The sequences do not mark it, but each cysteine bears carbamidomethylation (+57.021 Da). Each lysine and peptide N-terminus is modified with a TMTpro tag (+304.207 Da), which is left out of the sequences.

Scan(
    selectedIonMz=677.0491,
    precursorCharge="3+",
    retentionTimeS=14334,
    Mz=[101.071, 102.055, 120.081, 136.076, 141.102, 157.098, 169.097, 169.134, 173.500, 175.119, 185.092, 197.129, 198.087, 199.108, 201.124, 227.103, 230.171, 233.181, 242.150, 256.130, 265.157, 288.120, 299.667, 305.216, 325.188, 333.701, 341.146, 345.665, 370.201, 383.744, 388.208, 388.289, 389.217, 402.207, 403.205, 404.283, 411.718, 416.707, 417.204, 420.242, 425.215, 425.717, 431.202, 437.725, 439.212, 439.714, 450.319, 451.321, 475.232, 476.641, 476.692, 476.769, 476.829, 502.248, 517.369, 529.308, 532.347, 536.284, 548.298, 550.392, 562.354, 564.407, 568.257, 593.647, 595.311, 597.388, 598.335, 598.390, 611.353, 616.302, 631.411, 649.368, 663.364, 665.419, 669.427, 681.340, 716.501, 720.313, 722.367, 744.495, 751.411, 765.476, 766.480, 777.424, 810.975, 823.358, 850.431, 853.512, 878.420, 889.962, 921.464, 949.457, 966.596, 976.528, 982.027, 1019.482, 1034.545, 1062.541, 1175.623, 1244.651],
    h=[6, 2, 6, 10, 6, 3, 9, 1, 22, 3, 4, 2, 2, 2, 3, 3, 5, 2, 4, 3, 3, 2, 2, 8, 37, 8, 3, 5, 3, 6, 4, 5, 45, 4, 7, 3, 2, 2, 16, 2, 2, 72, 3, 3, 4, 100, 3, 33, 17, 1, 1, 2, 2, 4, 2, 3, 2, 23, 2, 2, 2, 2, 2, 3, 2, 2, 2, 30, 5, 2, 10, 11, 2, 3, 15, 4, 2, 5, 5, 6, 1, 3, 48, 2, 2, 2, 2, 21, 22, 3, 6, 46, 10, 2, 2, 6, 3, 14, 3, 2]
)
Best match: unknown

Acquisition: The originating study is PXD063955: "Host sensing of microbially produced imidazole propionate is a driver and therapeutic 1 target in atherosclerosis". Origin (species): Mus musculus. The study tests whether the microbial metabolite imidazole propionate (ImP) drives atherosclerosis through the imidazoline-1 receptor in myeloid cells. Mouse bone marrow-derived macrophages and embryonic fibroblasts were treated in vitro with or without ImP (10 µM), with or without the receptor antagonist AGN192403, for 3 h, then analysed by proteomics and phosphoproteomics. The protease used was trypsin. Run on Orbitrap Fusion, fragmented with HCD.